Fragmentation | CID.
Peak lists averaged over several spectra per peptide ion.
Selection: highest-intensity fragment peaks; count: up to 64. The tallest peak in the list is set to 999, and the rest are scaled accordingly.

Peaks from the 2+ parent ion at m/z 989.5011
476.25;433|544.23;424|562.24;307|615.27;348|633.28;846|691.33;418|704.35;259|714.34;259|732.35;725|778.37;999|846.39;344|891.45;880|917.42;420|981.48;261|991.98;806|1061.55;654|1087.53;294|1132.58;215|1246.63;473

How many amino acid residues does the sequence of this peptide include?
A total of 19 residues.

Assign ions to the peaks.
y4 = 476.25, y6 +TN = 691.33, y7 +S = 778.37, y8 +L = 891.45, y10 +AV = 1061.55, y11 +A = 1132.58, y12 +N = 1246.63, b5 = 562.24, b6 +A = 633.28, b7 +V = 732.35, b8 +N = 846.39, b9 +A = 917.42, b11 +AV = 1087.53, b5-18 = 544.23, b6-18 = 615.27, b7-18 = 714.34, a7 = 704.35

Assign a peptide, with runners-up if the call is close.
EFVADAVNAAVLSTNPTMK
Assignment confidence: 99%
Other contenders: none

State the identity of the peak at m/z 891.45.
m/z 891.45 is y8: the last 8 residues (LSTNPTMK), charge 1+.

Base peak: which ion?
At m/z 778.37 the ion is y7, which denotes the last 7 residues (STNPTMK), charge 1+.

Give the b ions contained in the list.
b5, b6, b7, b8, b9 and b11.

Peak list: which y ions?
y4, y6, y7, y8, y10, y11 and y12.